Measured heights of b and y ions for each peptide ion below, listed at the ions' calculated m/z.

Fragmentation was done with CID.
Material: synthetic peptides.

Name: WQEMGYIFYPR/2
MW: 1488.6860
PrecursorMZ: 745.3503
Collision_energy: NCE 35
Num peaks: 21
272.172 37 y2
315.145 30 b2
348.197 2 y5(2+)
435.235 55 y3
444.188 29 b3
458.240 1 y7(2+)
575.228 21 b4
582.303 63 y4
588.281 7 y9(2+)
632.250 16 b5
652.311 11 y10(2+)
695.388 59 y5
795.313 26 b6
858.451 19 y6
908.397 26 b7
915.472 63 y7
1046.513 49 y8
1055.465 42 b8
1175.555 100 y9
1218.529 45 b9
1303.614 3 y10

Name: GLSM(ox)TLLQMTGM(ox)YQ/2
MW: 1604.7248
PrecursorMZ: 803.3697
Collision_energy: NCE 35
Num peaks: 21
258.145 1 b3
310.140 10 y2
405.180 3 b4
457.175 2 y3
506.228 4 b5
514.197 14 y4
615.244 40 y5
619.312 28 b6
732.396 60 b7
746.285 63 y6
860.455 35 b8
874.343 100 y7
987.427 73 y8
991.495 35 b9
1092.543 22 b10
1100.511 11 y9
1149.564 3 b11
1201.559 6 y10
1296.600 13 b12
1348.595 2 y11
1459.663 18 b13

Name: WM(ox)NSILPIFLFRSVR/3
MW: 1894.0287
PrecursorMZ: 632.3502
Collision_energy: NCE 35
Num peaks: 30
181.113 1 y3(2+)
259.164 1 y4(2+)
274.187 1 y2
332.698 1 y5(2+)
334.122 8 b2
361.219 1 y3
389.240 2 y6(2+)
448.165 2 b3
462.774 2 y7(2+)
517.320 2 y4
519.316 7 y8(2+)
535.197 3 b4
624.385 33 y10(2+)
648.281 1 b5
680.927 28 y11(2+)
724.443 20 y12(2+)
761.365 2 b6
777.473 1 y6
781.464 100 y13(2+)
811.432 1 b13(2+)
854.982 15 y14(2+)
858.418 1 b7
860.966 3 b14(2+)
924.541 1 y7
971.502 1 b8
1037.625 1 y8
1118.570 1 b9
1134.678 1 y9
1247.762 1 y10
1378.723 1 b11

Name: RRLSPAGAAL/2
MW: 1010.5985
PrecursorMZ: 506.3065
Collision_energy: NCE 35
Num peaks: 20
203.139 11 y2
274.176 1 y3
305.693 2 b5(2+)
313.210 7 b2
331.198 2 y4
341.211 7 b6(2+)
369.722 11 b7(2+)
402.235 1 y5
405.241 66 b8(2+)
440.759 100 b9(2+)
499.287 14 y6
513.326 1 b4
586.320 7 y7
610.378 1 b5
681.415 2 b6
699.404 2 y8
738.437 2 b7
809.474 5 b8
855.505 3 y9
880.511 2 b9

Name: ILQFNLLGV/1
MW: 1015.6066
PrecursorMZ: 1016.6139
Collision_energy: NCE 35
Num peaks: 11
355.234 2 b3
401.276 1 y4
502.302 2 b4
515.319 1 y5
616.345 9 b5
662.387 23 y6
729.429 24 b6
790.446 17 y7
842.513 100 b7
899.535 40 b8
903.530 2 y8

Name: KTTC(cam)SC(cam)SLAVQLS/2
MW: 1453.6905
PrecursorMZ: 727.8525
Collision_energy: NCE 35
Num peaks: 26
219.134 1 y2
230.150 1 b2
331.198 1 b3
347.193 6 y3
413.165 2 b7(2+)
446.261 2 y4
491.228 2 b4
505.226 2 b9(2+)
517.298 5 y5
554.760 6 b10(2+)
578.260 2 b5
618.789 27 b11(2+)
630.382 3 y6
675.331 100 b12(2+)
717.414 2 y7
738.291 2 b6
825.323 2 b7
877.445 2 y8
938.407 8 b8
964.477 1 y9
1009.444 10 b9
1108.513 23 b10
1124.507 2 y10
1225.555 2 y11
1236.571 6 b11
1326.603 5 y12

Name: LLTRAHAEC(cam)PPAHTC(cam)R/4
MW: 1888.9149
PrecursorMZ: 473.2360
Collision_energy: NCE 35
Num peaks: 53
175.119 1 y1
215.436 1 y5(3+)
218.602 1 y3(2+)
227.175 4 b2
231.478 1 b6(3+)
255.157 1 b7(3+)
278.184 2 b5(2+)
280.138 1 y7(3+)
287.132 3 y4(2+)
298.171 1 b8(3+)
322.650 1 y5(2+)
328.223 1 b3
335.150 1 y2
346.714 9 b6(2+)
351.515 1 b9(3+)
371.177 3 y6(2+)
376.496 1 y9(3+)
382.232 5 b7(2+)
400.175 4 y10(3+)
416.217 2 b11(3+)
419.703 15 y7(2+)
436.197 9 y3
469.540 1 y12(3+)
484.324 1 b4
485.582 2 b13(3+)
499.718 11 y8(2+)
519.265 1 b14(3+)
521.574 2 y13(3+)
526.769 9 b9(2+)
555.256 100 y14(3+)
555.361 100 b5
564.240 2 y9(2+)
572.608 2 b15(3+)
575.295 3 b10(2+)
592.951 35 y15(3+)
599.758 9 y10(2+)
644.293 3 y5
659.340 6 b12(2+)
692.420 4 b6
703.806 1 y12(2+)
727.870 1 b13(2+)
741.346 3 y6
763.457 1 b7
778.394 1 b14(2+)
832.381 1 y14(2+)
838.399 3 y7
858.409 1 b15(2+)
892.500 1 b8
998.430 1 y8
1052.531 1 b9
1127.472 1 y9
1198.509 1 y10
1317.673 1 b12

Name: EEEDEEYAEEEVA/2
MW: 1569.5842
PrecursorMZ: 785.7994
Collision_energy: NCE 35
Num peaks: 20
259.092 4 b2
318.166 1 y3
388.135 7 b3
447.209 20 y4
503.162 8 b4
576.251 38 y5
632.205 27 b5
647.288 55 y6
761.247 74 b6
810.352 50 y7
924.310 88 b7
939.394 39 y8
995.348 71 b8
1068.437 5 y9
1124.390 76 b9
1183.464 12 y10
1253.433 15 b10
1312.506 2 y11
1382.475 100 b11
1481.544 1 b12

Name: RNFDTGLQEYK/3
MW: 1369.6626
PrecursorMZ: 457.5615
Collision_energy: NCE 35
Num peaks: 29
136.079 1 b2(2+)
147.113 6 y1
220.113 1 y3(2+)
267.127 5 b4(2+)
271.151 3 b2
284.142 20 y4(2+)
310.176 23 y2
317.651 17 b5(2+)
340.684 16 y5(2+)
346.162 6 b6(2+)
369.195 24 y6(2+)
402.704 46 b7(2+)
418.220 4 b3
419.719 18 y7(2+)
439.219 43 y3
466.733 6 b8(2+)
477.232 2 y8(2+)
531.254 16 b9(2+)
533.247 16 b4
567.277 100 y4
612.786 15 b10(2+)
634.294 13 b5
680.361 16 y5
691.316 29 b6
737.383 16 y6
804.400 4 b7
838.430 4 y7
953.457 1 y8
1061.501 1 b9

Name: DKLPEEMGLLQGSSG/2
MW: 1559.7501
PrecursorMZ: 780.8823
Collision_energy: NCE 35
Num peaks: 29
244.129 13 b2
250.103 2 y3
307.125 8 y4
357.213 22 b3
422.199 3 b7(2+)
435.183 19 y5
454.266 6 b4
507.252 6 b9(2+)
548.267 33 y6
583.309 17 b5
627.824 9 b11(2+)
661.352 27 y7
699.850 30 b13(2+)
712.351 24 b6
718.373 59 y8
723.369 37 y14(2+)
743.366 100 b14(2+)
843.392 48 b7
849.413 27 y9
900.413 12 b8
978.456 25 y10
1013.497 45 b9
1107.499 4 y11
1126.581 42 b10
1204.551 60 y12
1254.640 39 b11
1311.661 7 b12
1317.635 27 y13
1398.693 2 b13

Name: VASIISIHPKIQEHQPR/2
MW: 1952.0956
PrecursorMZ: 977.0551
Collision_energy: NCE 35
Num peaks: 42
272.172 1 y2
371.229 1 b4
400.230 2 y3
411.248 1 b8(2+)
459.774 1 b9(2+)
484.313 1 b5
518.288 1 y8(2+)
537.289 10 y4
566.815 5 y9(2+)
571.345 1 b6
580.364 1 b11(2+)
635.344 5 y10(2+)
666.332 7 y5
684.429 1 b7
691.886 2 y11(2+)
708.914 1 b13(2+)
735.402 8 y12(2+)
777.444 2 b14(2+)
791.944 8 y13(2+)
794.390 9 y6
821.488 19 b8
841.473 3 b15(2+)
848.486 2 y14(2+)
892.002 6 y15(2+)
907.474 8 y7
918.541 1 b9
927.521 2 y16(2+)
1035.569 5 y8
1046.636 3 b10
1132.622 100 y9
1159.720 2 b11
1269.681 54 y10
1287.778 2 b12
1382.765 5 y11
1416.821 8 b13
1469.797 13 y12
1553.880 3 b14
1582.881 2 y13
1681.938 5 b15
1695.965 1 y14
1778.991 1 b16
1782.997 1 y15

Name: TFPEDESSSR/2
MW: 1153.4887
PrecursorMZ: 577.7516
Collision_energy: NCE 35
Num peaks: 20
175.119 1 y1
249.123 7 b2
262.151 1 y2
346.176 1 b3
349.183 1 y3
405.167 1 y7(2+)
436.215 1 y4
453.694 100 y8(2+)
475.219 1 b4
527.228 1 y9(2+)
565.258 1 y5
590.246 1 b5
680.285 1 y6
719.288 1 b6
806.320 1 b7
809.327 1 y7
893.352 1 b8
906.380 33 y8
980.384 1 b9
1053.448 1 y9